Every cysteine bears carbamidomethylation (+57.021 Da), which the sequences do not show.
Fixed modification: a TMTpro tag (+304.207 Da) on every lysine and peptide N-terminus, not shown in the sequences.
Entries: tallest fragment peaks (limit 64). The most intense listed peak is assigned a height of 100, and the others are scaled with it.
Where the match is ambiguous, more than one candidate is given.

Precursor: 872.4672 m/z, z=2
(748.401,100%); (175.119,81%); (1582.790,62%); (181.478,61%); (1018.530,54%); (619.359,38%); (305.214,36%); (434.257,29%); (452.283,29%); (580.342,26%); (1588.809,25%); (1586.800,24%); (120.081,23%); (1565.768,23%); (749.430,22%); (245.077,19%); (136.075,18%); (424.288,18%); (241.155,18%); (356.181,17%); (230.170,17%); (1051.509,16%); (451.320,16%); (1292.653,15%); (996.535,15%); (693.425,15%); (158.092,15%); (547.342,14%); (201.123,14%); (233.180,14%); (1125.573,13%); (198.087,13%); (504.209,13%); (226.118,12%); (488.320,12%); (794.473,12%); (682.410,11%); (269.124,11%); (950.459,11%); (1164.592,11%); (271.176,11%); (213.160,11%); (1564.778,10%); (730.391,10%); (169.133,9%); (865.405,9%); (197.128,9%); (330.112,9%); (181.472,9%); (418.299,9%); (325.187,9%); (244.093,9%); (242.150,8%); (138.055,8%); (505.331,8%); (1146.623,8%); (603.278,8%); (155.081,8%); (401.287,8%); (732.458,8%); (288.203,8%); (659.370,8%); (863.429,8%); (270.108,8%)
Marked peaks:
- 175.119: y1
- 288.203: y2
- 401.287: y3
- 488.320: y4
- 619.359: y5
- 748.401: y6
- 863.429: y7
- 950.459: y8
- 1051.509: y9
- 1164.592: y10
- 1292.653: y11
- 452.283: b1
- 580.342: b2
- 693.425: b3
- 794.473: b4
- 996.535: b6
- 1125.573: b7
- 158.092: y1-17
- 271.176: y2-17
- 730.391: y6-18
- 424.288: a1
- 201.123: int(SL)
- 242.150: int(QL)
- 245.077: int(DE)
- 120.081: Imm-F
- 305.214: intact tag
Candidates, best first:
1. FQLTSDEMSLLR (99%)
PTMs: only the fixed ones; Chemical formula: C70[13C]7H127N17[15N]2O24S; Theoretical neutral mass: 1742.9198 Da; Precursor error: +0.0 ppm; Intensity explained: 47%; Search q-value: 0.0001; Measured neutral mass: 1742.920 Da; Residues whose order the peaks leave open: none

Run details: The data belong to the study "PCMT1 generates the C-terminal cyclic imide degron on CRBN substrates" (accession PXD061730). Organisms in this study: Homo sapiens and Mus musculus. Experimental condition: run type: fraction series; material: hippocampus; tmt channels: wild type and Crbn knockout mice (4 each); fraction: 14. Digestion protease: trypsin. Acquisition: HCD on Orbitrap Eclipse.